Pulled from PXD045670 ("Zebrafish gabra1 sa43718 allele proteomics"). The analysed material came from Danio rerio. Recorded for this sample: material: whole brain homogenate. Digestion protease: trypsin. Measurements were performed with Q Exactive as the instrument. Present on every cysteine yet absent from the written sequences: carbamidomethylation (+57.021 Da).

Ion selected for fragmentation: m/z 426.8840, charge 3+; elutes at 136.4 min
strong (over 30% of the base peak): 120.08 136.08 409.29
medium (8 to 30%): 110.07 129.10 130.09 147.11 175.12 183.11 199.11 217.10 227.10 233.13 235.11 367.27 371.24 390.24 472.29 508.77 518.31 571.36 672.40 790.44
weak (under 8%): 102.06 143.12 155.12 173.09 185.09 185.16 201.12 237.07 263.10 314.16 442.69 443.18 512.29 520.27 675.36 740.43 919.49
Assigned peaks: y1 +K 147.11, y6 790.44, y7 +E 919.49, y8++ +P 508.77, b2 +FD 263.10, y1-H2O 129.10, y1-NH3 130.09, a2 235.11, immonium E 102.06, immonium F 120.08
Peptide call: FDPETDKWIK
ID confidence: high
Modified residues: none
Chemical formula: C60H87N13O18
Monoisotopic mass: 1277.6292 Da
Matched intensity: 38%
Source protein: Titin isoform X1 (ttn.1, A0AC58GHJ4)
Position in protein: 8196-8205
Taxon: Danio rerio
Observed mass: 1277.630 Da
Order not shown by the fragments: F1-D2, T5-I9